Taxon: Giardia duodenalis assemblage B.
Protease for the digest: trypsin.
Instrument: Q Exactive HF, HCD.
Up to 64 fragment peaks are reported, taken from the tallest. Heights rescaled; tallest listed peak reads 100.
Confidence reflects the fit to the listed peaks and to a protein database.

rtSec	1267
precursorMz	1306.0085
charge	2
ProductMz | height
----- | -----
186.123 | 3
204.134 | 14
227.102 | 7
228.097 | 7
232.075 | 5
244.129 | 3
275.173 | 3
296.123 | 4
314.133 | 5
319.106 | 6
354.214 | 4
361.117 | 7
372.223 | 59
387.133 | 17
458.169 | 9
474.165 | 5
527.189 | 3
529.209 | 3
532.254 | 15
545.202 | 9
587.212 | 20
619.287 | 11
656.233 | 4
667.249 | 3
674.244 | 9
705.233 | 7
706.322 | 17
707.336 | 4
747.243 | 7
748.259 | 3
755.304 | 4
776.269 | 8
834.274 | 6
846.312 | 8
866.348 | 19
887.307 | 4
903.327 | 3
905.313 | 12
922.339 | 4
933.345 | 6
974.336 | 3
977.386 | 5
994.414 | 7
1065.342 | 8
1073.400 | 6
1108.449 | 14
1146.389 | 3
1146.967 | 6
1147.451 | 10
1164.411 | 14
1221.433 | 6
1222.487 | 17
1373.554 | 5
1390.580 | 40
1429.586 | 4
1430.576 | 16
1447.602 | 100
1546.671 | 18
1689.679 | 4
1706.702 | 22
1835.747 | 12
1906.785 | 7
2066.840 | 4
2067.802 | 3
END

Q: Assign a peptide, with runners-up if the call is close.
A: AC(cam)SPEC(cam)AEC(cam)VGPANNQC(cam)SSC(cam)PAGK
Match probability: 99%

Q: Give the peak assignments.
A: 186.123 y2-H2O, 204.134 y2, 227.102 int(PE), 232.075 b2, 275.173 y3, 296.123 int(SPE-H2O), 314.133 int(SPE), 319.106 b3, 354.214 y4-H2O, 361.117 int(EC(cam)A), 372.223 y4, 387.133 int(PEC(cam)), 458.169 int(PEC(cam)A), 474.165 int(C(cam)SPE), 527.189 b5-H2O, 532.254 y5, 545.202 b5, 587.212 int(PEC(cam)AE), 619.287 y6, 705.233 b6, 706.322 y7, 747.243 int(PEC(cam)AEC(cam)), 776.269 b7, 866.348 y8, 887.307 b8-H2O, 905.313 b8, 977.386 y9-NH3, 994.414 y9, 1065.342 b9, 1108.449 y10, 1146.967 y21(2+), 1164.411 b10, 1221.433 b11, 1222.487 y11, 1373.554 y13-NH3, 1390.580 y13, 1429.586 y14-H2O, 1430.576 y14-NH3, 1447.602 y14, 1546.671 y15, 1689.679 y16-NH3, 1706.702 y16, 1835.747 y17, 1906.785 y18

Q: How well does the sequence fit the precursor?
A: theoretical_mz=1306.0086; error=0.0 ppm.

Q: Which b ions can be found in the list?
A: b2, b3, b5, b6, b7, b8, b9, b10 and b11.

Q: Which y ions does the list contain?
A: y2, y3, y4, y5, y6, y7, y8, y9, y10, y11, y13, y14, y15, y16, y17, y18 and y21.

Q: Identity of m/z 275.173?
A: The signal at m/z 275.173 corresponds to y3, namely the last 3 residues (AGK), charge 1+.